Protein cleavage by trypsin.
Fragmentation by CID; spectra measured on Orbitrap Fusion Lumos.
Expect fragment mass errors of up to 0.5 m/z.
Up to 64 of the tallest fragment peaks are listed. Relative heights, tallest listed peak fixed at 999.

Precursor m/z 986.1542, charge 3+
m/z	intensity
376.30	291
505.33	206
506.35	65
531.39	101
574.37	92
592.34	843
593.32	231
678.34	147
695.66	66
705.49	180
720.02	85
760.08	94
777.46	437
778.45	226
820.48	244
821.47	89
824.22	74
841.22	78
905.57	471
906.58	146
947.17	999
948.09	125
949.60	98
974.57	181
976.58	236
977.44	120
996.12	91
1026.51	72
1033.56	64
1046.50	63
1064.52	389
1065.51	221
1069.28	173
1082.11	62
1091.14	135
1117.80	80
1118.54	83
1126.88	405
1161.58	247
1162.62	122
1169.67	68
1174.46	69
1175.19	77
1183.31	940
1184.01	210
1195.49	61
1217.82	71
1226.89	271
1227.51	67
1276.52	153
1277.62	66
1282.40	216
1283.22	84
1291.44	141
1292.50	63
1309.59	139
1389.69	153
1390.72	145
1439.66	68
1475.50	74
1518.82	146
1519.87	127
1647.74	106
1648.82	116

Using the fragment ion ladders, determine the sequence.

The precursor at m/z 986.1542, charge 3+, has a neutral mass of 2955.441 Da.

y ions read from the C-terminal end; the starting point is water plus a proton (19.018):
y1 376.30: +357.28 = K(+229.16)
y2 505.33: +129.03 = E
y3 592.34: +87.01 = S
y4 705.49: +113.15 = L/I
y5 820.48: +114.99 = D
y6 949.60: +129.12 = E
y7 1064.52: +114.92 = D
y8 1195.49: +130.97 = M
y9 1309.59: +114.10 = N
From: last y ion; to: whole peptide (MH+); difference: 1646.86 = a stretch of undetermined residues

Take a proton (1.007) as the start and read the b series from the N-terminus:
b ion 531.39: +530.38 = a gap that may be D + W, after taking off the terminal +229.16 (this step gives no order)
b ion 678.34: +146.95 = F
b ion 777.46: +99.12 = V
b ion 905.57: +128.11 = Q
b ion 976.58: +71.01 = A
b ion 1033.56: +56.98 = G
b ion 1161.58: +128.02 = Q
b ion 1389.69: +228.11 = a gap that may be D + L/I, or E + V, or M + P, or N + N (this step gives no order)
b ion 1518.82: +129.13 = E
b ion 1647.74: +128.92 = E

What the steps support is [530.38 Da]FVQAGQ[228.11 Da]EENMDEDLSEK[+229.1629]; they leave the rest open. Leu and Ile weigh the same, so both are written L.

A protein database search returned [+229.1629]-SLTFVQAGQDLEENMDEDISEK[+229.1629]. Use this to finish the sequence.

530.38 Da is [+229.1629]-SLT, whose residues add up to 530.327.
228.11 Da is DL, whose residues add up to 228.111.
Whole peptide: calculated 2955.442 Da, measured 2955.441.

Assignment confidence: firm
Peaks accounted for: 376.30 = y1, 505.33 = y2, 592.34 = y3, 705.49 = y4, 820.48 = y5, 949.60 = y6, 1064.52 = y7, 1195.49 = y8, 1309.59 = y9, 720.02 = y10^2, 841.22 = y12^2, 1026.51 = y16^2, 531.39 = b3, 678.34 = b4, 777.46 = b5, 905.57 = b6, 976.58 = b7, 1033.56 = b8, 1161.58 = b9, 1389.69 = b11, 695.66 = b11^2, 1518.82 = b12, 760.08 = b12^2, 1647.74 = b13, 947.17 = b15^2, 1069.28 = b17^2, 1126.88 = b18^2, 1183.31 = b19^2, 1226.89 = b20^2, 1291.44 = b21^2, 574.37 = y3-H2O, 1046.50 = y7-H2O, 1117.80 = b18-H2O^2, 506.35 = y2 iso1, 593.32 = y3 iso1, 778.45 = b5 iso1, 821.47 = y5 iso1, 906.58 = b6 iso1, 977.44 = b7 iso1, 1065.51 = y7 iso1, 1162.62 = b9 iso1, 1390.72 = b11 iso1, 1519.87 = b12 iso1, 1648.82 = b13 iso1